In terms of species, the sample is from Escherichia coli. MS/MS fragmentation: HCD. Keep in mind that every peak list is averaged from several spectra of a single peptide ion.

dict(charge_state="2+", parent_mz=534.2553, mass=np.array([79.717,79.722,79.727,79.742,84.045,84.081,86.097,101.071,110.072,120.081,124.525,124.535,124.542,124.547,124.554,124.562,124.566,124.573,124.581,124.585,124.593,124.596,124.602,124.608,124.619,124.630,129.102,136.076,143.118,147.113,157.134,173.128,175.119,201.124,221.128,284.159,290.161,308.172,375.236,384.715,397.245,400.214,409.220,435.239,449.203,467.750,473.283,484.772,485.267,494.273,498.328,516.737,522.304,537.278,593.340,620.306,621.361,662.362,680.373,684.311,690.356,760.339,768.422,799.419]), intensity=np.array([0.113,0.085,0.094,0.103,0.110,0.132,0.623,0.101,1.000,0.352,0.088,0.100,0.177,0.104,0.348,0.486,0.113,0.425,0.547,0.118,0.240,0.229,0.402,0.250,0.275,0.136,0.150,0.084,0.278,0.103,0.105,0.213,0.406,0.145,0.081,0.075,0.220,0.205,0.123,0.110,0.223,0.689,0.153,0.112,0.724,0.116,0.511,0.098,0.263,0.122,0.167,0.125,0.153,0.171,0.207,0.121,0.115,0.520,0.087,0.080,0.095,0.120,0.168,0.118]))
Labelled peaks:
175.12,y1 +R
375.24,y3 +TV
522.30,y4 +F
593.34,y5 +A
760.34,y6 +S[Phospho]
449.20,y7++ +H
308.17,b3 +GLH
662.36,y6-H3PO4
799.42,y7-H3PO4
400.21,y7-H3PO4++
290.16,b3-H2O
143.12,a2
485.27,precursor-H3PO4++
173.13,internal-TV-CO
201.12,internal-TV
86.10,imm. L/I
110.07,imm. H
120.08,imm. F
Candidates, best first:
  GLHS[Phospho]AFTVR - 0.99
Formula: C44H71N14O15P; Monoisotopic mass: 1066.4961 Da; Protein match: Large ribosomal subunit protein bL19 (rplS, P0A7K6)